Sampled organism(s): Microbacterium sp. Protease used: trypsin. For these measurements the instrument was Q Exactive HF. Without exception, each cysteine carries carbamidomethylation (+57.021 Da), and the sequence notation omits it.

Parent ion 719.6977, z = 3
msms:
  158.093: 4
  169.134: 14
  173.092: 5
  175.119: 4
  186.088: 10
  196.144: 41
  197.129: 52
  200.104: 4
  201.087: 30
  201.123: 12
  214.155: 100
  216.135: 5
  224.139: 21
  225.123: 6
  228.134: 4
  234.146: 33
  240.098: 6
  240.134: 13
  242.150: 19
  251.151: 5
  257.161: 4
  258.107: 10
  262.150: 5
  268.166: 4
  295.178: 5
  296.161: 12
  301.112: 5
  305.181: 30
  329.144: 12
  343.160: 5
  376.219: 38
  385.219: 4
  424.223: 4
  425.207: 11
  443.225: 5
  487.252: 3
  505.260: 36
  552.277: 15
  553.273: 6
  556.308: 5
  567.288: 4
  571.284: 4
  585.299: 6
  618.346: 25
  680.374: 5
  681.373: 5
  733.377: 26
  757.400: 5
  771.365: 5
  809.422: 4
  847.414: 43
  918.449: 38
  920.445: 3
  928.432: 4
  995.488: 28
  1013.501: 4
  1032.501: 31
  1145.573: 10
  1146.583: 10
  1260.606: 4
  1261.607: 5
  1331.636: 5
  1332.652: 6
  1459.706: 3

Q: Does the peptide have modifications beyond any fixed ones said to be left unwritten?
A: The answer is no.

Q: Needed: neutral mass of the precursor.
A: Multiplying (m/z − 1.00728) by 3 gives a neutral mass of 2156.071 Da.

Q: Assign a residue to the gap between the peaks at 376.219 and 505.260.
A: The step is 129.041; glutamate (E) has residue mass 129.043 and matches it.

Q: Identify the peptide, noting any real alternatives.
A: QIAEQKQADLNANDIEAASK
Certainty: confident, 99%

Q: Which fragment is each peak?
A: 234.146 = y2, 305.181 = y3, 376.219 = y4, 505.260 = y5, 618.346 = y6, 733.377 = y7, 847.414 = y8, 918.449 = y9, 1032.501 = y10, 1145.573 = y11, 1260.606 = y12, 1331.636 = y13, 1459.706 = y14, 242.150 = b2, 216.135 = y2-H2O, 487.252 = y5-H2O, 224.139 = b2-H2O, 225.123 = b2-NH3, 295.178 = b3-H2O, 296.161 = b3-NH3, 424.223 = b4-H2O, 425.207 = b4-NH3, 552.277 = b5-H2O, 680.374 = b6-H2O, 809.422 = b7-NH3, 995.488 = b9-NH3, 214.155 = a2, 158.093 = int. NA-CO, 173.092 = int. AE-CO, 186.088 = int. NA, 200.104 = int. QA, 201.087 = int. AE, 228.134 = int. LN, 240.098 = int. EQ-H2O, 257.161 = int. QK, 258.107 = int. EQ, 301.112 = int. AND, 329.144 = int. AEQ, 343.160 = int. DLN, 385.219 = int. QKQ, 443.225 = int. KQAD, 1146.583 = y11 M+1, 1261.607 = y12 M+1

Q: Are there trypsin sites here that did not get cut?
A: 1, namely after K6.

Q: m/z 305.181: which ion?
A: m/z 305.181 is labelled y3, which refers to the last 3 residues (ASK), charge 1+.

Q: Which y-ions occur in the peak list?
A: y2, y3, y4, y5, y6, y7, y8, y9, y10, y11, y12, y13 and y14.

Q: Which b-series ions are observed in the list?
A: b2.